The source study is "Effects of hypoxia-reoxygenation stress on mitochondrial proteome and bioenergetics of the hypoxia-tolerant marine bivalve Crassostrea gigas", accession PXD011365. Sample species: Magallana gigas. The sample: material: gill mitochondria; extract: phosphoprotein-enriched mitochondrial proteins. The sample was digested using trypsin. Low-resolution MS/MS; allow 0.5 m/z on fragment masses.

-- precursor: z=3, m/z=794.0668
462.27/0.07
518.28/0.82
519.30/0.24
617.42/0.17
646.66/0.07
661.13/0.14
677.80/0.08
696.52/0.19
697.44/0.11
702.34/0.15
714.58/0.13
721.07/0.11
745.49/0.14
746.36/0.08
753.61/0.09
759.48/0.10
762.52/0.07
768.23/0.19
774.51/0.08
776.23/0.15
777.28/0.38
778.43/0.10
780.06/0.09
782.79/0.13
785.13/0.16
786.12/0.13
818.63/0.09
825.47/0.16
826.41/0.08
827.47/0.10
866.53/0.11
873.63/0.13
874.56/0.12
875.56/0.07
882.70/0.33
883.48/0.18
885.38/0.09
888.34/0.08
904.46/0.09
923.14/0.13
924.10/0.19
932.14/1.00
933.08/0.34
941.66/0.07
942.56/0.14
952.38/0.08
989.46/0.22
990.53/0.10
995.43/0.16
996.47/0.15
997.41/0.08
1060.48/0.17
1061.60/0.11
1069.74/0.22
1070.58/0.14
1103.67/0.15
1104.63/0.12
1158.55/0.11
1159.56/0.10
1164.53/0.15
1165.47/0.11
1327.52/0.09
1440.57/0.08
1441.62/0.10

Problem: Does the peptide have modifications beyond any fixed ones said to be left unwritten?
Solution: Modifications to report: none.

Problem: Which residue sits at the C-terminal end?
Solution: Arginine, written R.

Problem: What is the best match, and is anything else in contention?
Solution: IENEEVIHENLADEQVPVFR
Confidence: 99%

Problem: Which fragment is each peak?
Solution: 518.28 is y4, 519.30 is y4 M+1, 617.42 is y5, 661.13 is b11++, 696.52 is b12++, 745.49 is y6, 746.36 is y6 M+1, 777.28 is y13++, 818.63 is b14++, 827.47 is b7, 882.70 is b15++, 923.14 is b16-H2O++, 932.14 is b16++, 989.46 is y8, 990.53 is y8 M+1, 1060.48 is y9, 1061.60 is y9 M+1, 1069.74 is y18++, 1103.67 is b19++

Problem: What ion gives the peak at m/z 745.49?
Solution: m/z 745.49 is due to y6, that is, the last 6 residues (QVPVFR), charge 1+.

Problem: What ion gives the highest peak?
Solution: At m/z 932.14: b16++, corresponding to the first 16 residues (IENEEVIHENLADEQV), charge 2+.

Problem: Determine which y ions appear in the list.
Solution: y4, y5, y6, y8, y9, y13 and y18.

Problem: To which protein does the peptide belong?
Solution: Serine/threonine-protein kinase 11-interacting protein (A0A8W8N877), residues 645 to 664; it is shared, with other genes numbering 2.